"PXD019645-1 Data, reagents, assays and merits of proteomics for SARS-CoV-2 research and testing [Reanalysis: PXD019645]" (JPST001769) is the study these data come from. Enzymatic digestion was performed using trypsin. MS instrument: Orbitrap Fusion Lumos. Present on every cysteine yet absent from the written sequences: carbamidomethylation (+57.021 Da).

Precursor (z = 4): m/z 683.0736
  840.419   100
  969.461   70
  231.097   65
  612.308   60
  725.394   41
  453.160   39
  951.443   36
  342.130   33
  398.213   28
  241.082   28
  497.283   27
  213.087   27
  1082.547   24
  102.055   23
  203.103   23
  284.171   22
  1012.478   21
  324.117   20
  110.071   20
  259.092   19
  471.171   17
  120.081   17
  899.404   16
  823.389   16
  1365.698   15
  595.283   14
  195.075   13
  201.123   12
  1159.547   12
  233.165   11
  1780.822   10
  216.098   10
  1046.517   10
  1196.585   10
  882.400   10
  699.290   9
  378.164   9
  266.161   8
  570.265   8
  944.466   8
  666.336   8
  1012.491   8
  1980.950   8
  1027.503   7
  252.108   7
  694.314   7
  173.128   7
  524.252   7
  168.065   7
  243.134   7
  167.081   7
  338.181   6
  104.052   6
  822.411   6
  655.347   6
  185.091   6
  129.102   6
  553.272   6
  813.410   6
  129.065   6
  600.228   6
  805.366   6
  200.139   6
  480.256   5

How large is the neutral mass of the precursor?
A neutral mass of 2728.265 Da follows from (m/z − 1.00728) × 4.

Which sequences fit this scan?
EETEFLSIHSQMTNLEDIDVNHK
ID confidence: secure, 99%

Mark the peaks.
a1 102.055
immonium M 104.052
immonium H 110.071
immonium F 120.081
y1-H2O 129.102
LS-CO internal 173.128
LS internal 201.123
SQ internal 216.098
a2 231.097
b2-H2O 241.082
LE internal 243.134
NH internal 252.108
b2 259.092
y2-H2O 266.161
y2 284.171
SIH internal 338.181
b3-H2O 342.130
TEF internal 378.164
y3 398.213
b4-H2O 471.171
y4-NH3 480.256
y4 497.283
y5-NH3 595.283
y5 612.308
y6 725.394
y7-H2O 822.411
y7-NH3 823.389
y7 840.419
y15-NH3²⁺ 882.400
y8-H2O 951.443
y8 969.461
y9 1082.547
y10 1196.585
y15 1780.822
y17 1980.950

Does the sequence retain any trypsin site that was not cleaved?
Missed cleavages: none.

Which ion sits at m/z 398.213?
m/z 398.213: y3, the last 3 residues (NHK), charge 1+.

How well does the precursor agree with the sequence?
Using the theoretical m/z of 683.0735, one obtains an error of +0.1 ppm.